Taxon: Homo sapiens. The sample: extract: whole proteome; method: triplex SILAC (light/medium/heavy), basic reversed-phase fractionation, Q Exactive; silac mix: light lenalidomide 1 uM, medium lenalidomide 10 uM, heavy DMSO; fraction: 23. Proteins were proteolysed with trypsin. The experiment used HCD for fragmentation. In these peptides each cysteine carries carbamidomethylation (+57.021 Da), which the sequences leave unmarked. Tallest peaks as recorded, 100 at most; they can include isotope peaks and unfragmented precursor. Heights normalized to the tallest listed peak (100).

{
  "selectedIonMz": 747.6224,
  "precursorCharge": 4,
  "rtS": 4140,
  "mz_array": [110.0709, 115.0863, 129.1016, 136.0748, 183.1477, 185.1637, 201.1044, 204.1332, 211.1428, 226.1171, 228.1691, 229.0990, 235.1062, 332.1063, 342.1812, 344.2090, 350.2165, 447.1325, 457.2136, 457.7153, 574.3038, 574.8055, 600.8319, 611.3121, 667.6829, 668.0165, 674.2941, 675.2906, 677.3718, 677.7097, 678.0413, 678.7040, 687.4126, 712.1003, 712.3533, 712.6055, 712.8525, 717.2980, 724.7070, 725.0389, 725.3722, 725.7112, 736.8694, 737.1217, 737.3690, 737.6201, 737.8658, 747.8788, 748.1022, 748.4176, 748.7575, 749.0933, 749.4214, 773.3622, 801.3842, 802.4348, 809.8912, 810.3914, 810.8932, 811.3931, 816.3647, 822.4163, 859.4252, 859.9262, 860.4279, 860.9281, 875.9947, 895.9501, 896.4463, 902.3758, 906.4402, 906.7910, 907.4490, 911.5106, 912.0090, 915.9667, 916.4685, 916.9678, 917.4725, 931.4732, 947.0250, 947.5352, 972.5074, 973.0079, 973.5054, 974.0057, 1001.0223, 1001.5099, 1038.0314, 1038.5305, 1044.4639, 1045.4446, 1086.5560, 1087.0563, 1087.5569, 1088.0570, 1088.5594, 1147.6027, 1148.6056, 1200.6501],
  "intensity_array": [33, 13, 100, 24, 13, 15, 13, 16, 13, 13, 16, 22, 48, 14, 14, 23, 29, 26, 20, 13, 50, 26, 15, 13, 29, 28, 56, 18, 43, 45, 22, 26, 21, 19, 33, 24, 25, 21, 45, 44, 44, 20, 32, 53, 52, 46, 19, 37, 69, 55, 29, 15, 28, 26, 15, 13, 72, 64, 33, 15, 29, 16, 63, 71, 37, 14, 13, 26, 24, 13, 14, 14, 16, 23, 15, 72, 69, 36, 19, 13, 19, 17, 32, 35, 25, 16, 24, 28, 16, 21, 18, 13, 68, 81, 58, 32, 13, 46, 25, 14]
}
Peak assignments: 115.09 a1, 129.10 y1-H2O, 204.13 y2, 332.11 int DTD, 342.18 int PMI, 344.21 y6(2+), 447.13 int DTDD, 457.21 b8(2+), 457.72 b8(2+) iso1, 687.41 y6, 712.10 y25(4+), 712.35 y25(4+) iso1, 712.61 y25(4+) iso2, 712.85 y25(4+) iso3, 717.30 b6, 724.71 y19(3+), 725.04 y19(3+) iso1, 725.37 y19(3+) iso2, 725.71 y19(3+) iso3, 801.38 y14-NH3(2+), 802.43 y7, 809.89 y14(2+), 810.39 y14(2+) iso1, 810.89 y14(2+) iso2, 811.39 y14(2+) iso3, 816.36 b7, 859.43 y15(2+), 859.93 y15(2+) iso1, 860.43 y15(2+) iso2, 860.93 y15(2+) iso3, 906.44 y24(3+), 915.97 y16(2+), 916.47 y16(2+) iso1, 916.97 y16(2+) iso2, 917.47 y16(2+) iso3, 931.47 y8, 972.51 y17(2+), 973.01 y17(2+) iso1, 973.51 y17(2+) iso2, 974.01 y17(2+) iso3, 1038.03 y18(2+), 1038.53 y18(2+) iso1, 1044.46 b9, 1086.56 y19(2+), 1087.06 y19(2+) iso1, 1087.56 y19(2+) iso2, 1088.06 y19(2+) iso3
Sequence: [+43.0058]-VKDTDDVPMILVGNKCDLEDERVVGK
Chance of being right: 99%
PTMs: carbamylation on the N-terminus; Mass error: -4.5 ppm; Matched intensity: 53%; Bond coverage: 13 of 25